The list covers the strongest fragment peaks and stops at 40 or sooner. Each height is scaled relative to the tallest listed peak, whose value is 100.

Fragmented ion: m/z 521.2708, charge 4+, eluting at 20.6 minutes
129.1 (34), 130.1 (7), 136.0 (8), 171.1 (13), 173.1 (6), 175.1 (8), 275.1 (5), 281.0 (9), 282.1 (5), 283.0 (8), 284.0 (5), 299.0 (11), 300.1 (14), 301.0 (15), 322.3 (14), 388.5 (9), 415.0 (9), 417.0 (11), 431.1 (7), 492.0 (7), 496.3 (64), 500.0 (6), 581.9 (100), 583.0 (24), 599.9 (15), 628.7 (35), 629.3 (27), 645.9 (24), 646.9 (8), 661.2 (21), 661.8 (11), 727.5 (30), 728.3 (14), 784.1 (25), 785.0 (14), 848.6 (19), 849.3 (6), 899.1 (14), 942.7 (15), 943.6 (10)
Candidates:
1. TPSTELYKPLRSEGSNFR	99%
Modified residues: none; Theoretical neutral mass: 2081.0542 Da; Bonds covered: 10 of 17; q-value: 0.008; Stretches of unproven order: P9-N16
Fragment matches:
129.1 34 none
130.1 7 none
136.0 8 imm Y
171.1 13 a2
173.1 6 none
175.1 8 y1
275.1 5 none
281.0 9 none
282.1 5 none
283.0 8 none
284.0 5 none
299.0 11 none
300.1 14 none
301.0 15 none
322.3 14 y2
388.5 9 y10 3+
415.0 9 none
417.0 11 none
431.1 7 y11 3+
492.0 7 none
496.3 64 none
500.0 6 none
581.9 100 y10 2+
583.0 24 none
599.9 15 y15 3+
628.7 35 y16 3+
629.3 27 b6
645.9 24 y11 2+
646.9 8 none
661.2 21 y17 3+
661.8 11 none
727.5 30 y12 2+
728.3 14 none
784.1 25 y13 2+
785.0 14 none
848.6 19 y14 2+
849.3 6 none
899.1 14 y15 2+
942.7 15 y16 2+
943.6 10 none

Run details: Origin (species): Xenopus laevis. Conditions of this sample: material: egg extract; extract: biotinylated H3.3 N-terminal tail peptide pull-down, streptavidin beads. For digestion, trypsin was used. For these measurements the instrument was Orbitrap Fusion and fragmentation was done by HCD. Expect fragment mass errors of up to 0.5 m/z.